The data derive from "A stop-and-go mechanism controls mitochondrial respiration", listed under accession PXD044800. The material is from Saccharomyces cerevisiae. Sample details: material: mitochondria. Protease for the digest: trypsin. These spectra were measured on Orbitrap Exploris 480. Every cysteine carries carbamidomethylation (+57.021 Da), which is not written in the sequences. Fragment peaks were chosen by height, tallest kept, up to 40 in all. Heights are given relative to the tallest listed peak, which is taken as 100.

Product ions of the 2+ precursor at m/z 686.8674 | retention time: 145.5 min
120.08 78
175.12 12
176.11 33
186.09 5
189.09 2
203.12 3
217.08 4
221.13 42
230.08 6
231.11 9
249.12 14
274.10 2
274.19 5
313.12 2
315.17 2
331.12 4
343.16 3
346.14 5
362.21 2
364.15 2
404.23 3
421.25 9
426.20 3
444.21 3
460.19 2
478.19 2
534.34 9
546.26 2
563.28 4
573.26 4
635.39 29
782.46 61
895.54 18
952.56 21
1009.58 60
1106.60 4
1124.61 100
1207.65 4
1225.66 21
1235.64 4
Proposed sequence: FTDGGLFTLFVR (0.99)
PTMs: none
Theoretical neutral mass: 1371.7187 Da
Precursor error: +1.1 ppm
Matched intensity: 90%
Cleavages seen: 11 of 11
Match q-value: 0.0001
Protein match: Cytochrome b-c1 complex subunit 2, mitochondrial (QCR2, P07257)
Position in protein: 279-290
Residues whose order the peaks leave open: none
Ion assignments: 175.12 y1 | 274.19 y2 | 421.25 y3 | 534.34 y4 | 635.39 y5 | 782.46 y6 | 895.54 y7 | 952.56 y8 | 1009.58 y9 | 1124.61 y10 | 1225.66 y11 | 249.12 b2 | 364.15 b3 | 478.19 b5 | 404.23 y3-17 | 1106.60 y10-18 | 1207.65 y11-18 | 231.11 b2-18 | 346.14 b3-18 | 460.19 b5-18 | 573.26 b6-18 | 221.13 a2 | 189.09 internal TD-28 | 217.08 internal TD | 230.08 internal DGG | 274.10 internal TDG | 331.12 internal TDGG | 343.16 internal DGGL | 362.21 internal LFT | 120.08 imm. F